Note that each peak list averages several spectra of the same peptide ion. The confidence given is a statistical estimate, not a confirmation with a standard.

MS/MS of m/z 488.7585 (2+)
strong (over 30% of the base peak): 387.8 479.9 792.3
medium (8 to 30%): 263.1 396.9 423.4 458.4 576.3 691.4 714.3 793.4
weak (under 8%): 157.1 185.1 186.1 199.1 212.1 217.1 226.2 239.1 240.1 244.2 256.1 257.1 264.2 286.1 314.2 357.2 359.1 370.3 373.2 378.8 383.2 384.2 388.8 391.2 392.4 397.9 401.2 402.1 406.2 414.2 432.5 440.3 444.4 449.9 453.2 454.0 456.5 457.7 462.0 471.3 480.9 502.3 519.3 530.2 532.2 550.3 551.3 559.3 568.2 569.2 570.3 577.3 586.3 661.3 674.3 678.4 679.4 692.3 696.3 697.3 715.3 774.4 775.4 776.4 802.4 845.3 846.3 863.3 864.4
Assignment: IATDGQKPF
Confidence: 99%
Mods: none; Chemical formula: C44H69N11O14; Calculated mass: 975.5025 Da; Intensity explained: 76%; From protein: NAD-dependent malic enzyme (mae2, P40375); Residues: 350-358
Marked peaks: a2 = 157.1, b2 = 185.1, y2 = 263.1, b3 = 286.1, b4-H2O = 383.2, y7-H2O^2+ = 387.8, y3 = 391.2, y3 isotope = 392.4, y7^2+ = 396.9, b4 = 401.2, b4 isotope = 402.1, y8-H2O^2+ = 423.4, b5 = 458.4, precursor-H2O^2+ = 479.9, y4 = 519.3, b6-H2O = 568.2, y5 = 576.3, y5 isotope = 577.3, b6 = 586.3, y6 = 691.4, y6 isotope = 692.3, b7-H2O = 696.3, b7 = 714.3, b7 isotope = 715.3, y7-H2O = 774.4, y7 = 792.3, y8-H2O = 845.3, y8-H2O isotope = 846.3

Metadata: Organism: Schizosaccharomyces pombe. Peptides were fragmented with CID. Fragment masses are of low resolution, good to about 0.5 m/z.